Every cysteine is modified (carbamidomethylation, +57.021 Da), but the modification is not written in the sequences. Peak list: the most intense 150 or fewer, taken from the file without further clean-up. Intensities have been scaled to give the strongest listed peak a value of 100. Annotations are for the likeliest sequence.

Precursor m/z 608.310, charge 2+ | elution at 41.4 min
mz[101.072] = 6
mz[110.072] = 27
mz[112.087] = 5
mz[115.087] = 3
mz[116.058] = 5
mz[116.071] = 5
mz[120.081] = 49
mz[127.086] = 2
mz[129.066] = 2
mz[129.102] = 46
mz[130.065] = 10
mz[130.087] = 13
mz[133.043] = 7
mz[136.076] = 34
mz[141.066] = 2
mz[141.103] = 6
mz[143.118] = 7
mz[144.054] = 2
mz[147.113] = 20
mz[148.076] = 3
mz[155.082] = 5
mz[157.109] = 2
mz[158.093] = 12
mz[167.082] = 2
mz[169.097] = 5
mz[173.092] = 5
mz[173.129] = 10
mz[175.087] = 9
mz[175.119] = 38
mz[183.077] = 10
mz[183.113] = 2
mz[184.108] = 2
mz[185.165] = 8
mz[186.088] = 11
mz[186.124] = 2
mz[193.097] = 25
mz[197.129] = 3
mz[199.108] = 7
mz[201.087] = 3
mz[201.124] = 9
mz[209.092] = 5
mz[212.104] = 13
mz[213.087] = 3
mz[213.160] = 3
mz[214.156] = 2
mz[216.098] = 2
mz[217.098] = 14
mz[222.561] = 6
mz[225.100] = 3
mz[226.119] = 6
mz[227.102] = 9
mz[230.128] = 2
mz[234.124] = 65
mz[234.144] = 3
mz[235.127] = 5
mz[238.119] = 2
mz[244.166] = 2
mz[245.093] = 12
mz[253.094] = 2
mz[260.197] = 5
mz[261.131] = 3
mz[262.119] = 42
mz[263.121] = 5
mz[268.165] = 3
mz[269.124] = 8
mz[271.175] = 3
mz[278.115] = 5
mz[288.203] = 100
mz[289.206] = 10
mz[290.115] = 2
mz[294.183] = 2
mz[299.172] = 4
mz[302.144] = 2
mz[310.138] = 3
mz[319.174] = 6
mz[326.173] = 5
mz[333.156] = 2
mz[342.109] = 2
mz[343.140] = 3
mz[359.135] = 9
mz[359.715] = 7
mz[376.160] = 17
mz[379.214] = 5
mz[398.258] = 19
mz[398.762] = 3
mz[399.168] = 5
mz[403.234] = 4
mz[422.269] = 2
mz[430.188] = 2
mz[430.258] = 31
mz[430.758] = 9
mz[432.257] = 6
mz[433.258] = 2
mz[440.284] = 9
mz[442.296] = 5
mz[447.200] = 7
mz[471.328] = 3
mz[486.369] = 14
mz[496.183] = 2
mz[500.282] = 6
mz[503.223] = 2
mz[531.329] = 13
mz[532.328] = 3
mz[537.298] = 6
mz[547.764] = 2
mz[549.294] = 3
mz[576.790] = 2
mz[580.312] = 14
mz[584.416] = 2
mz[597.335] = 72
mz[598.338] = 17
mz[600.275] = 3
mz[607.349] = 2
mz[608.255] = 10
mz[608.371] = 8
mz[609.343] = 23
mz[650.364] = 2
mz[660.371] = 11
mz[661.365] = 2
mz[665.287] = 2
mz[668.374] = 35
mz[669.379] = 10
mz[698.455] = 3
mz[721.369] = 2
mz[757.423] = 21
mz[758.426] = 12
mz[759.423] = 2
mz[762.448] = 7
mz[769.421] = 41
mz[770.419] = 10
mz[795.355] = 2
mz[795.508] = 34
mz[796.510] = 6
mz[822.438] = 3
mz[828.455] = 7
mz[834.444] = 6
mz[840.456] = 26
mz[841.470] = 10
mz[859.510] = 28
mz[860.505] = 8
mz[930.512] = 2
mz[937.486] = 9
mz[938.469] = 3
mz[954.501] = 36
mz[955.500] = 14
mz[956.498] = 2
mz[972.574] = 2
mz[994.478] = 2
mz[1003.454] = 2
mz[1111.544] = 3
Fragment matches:
- 112.087: R-NH3 immonium
- 120.081: F immonium
- 141.103: internal AP-CO
- 155.082: internal AT-H2O
- 157.109: y1-H2O
- 158.093: y1-NH3
- 169.097: internal AP
- 173.092: internal AT
- 175.119: y1
- 186.088: internal NA
- 213.087: internal PD
- 234.124: a2
- 235.127: a2 iso1
- 245.093: b2-NH3
- 262.119: b2
- 263.121: b2 iso1
- 271.175: y2-NH3
- 288.203: y2
- 289.206: y2 iso1
- 299.172: y5²⁺
- 310.138: internal PPD
- 326.173: y6-NH3²⁺
- 333.156: internal FNA
- 359.135: b3-NH3
- 376.160: b3
- 403.234: y3
- 447.200: b4
- 500.282: y4
- 580.312: y5-NH3
- 597.335: y5
- 598.338: y5 iso1
- 650.364: y6-H2O
- 668.374: y6
- 669.379: y6 iso1
- 769.421: y7
- 770.419: y7 iso1
- 840.456: y8
- 954.501: y9
- 955.500: y9 iso1
- 956.498: y9 iso2
First choice: NFNATAPPDLR (confidence 99%)
Modifications: none | Formula: C53H82N16O17 | Theoretical neutral mass: 1214.6044 Da

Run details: The sample comes from Homo sapiens. Conditions of this sample: material: liver tissue; method: LC-MS/MS, Q Exactive HF. The method of fragmentation was HCD.